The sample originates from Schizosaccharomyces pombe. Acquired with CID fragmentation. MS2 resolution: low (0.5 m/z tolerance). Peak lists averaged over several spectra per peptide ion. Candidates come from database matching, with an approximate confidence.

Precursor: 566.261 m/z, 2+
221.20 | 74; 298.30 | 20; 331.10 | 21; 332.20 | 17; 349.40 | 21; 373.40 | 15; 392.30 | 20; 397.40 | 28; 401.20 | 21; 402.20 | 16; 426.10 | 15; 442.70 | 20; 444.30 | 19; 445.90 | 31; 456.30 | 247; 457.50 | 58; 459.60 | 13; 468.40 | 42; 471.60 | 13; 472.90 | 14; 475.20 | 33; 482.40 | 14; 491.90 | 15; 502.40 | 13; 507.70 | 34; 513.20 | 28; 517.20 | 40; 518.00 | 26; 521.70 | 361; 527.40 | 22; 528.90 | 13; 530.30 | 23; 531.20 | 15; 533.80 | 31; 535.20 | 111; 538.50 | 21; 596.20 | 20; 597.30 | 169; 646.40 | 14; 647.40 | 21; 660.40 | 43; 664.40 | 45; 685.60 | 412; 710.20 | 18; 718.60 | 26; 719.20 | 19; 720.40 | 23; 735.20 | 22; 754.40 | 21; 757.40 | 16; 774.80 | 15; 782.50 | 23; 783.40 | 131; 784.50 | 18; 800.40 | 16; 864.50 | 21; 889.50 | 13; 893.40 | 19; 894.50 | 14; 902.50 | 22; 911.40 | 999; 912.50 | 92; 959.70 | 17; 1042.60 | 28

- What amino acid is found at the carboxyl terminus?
  A, alanine.

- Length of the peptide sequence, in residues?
  Residue count: 10.

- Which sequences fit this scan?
  APVEAEWQMA (99%)

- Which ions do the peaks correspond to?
  911.40 [b8]; 597.30 [b6]; 783.40 [b7]; 535.20 [y4]; 912.50 [b8 isotope]; 221.20 [y2]; 664.40 [y5]; 468.40 [b5]; 397.40 [b4]; 864.50 [y7]; 647.40 [y5-NH3]; 349.40 [y3]; 784.50 [b7 isotope]